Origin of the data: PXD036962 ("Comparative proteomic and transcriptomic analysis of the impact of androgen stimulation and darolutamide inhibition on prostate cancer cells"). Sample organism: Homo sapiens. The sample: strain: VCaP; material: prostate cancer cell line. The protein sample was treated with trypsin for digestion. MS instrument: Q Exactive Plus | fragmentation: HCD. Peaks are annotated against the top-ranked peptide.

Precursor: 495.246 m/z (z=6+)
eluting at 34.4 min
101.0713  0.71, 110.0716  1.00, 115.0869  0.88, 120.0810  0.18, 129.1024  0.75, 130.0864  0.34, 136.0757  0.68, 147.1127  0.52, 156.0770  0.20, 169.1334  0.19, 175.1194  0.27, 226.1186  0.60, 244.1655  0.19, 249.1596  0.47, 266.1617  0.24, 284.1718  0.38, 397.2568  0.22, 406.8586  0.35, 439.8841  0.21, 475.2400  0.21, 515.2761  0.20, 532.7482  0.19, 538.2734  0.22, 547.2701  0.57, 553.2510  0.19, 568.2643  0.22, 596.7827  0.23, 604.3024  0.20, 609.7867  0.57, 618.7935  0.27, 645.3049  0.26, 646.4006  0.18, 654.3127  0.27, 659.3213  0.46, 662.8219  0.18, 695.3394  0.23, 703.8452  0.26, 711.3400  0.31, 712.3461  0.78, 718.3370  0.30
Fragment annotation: 147.11 (y1 +K) | 284.17 (y2 +H) | 397.26 (y3 +I) | 604.30 (y10++) | 703.85 (b14++) | 129.10 (y1-H2O) | 130.09 (y1-NH3) | 266.16 (y2-H2O) | 538.27 (y9-H2O++) | 659.32 (b13-H2O++) | 695.34 (b14-NH3++) | 169.13 (a2) | 553.25 (int(PGNFH)) | 101.07 (immonium Q) | 110.07 (immonium H) | 120.08 (immonium F)
Assignment: VPGNFHVSTHSATAQPQNPDM(+15.99)THVIHK
Probability correct: 0.60
Also possible: something unlisted [0.40]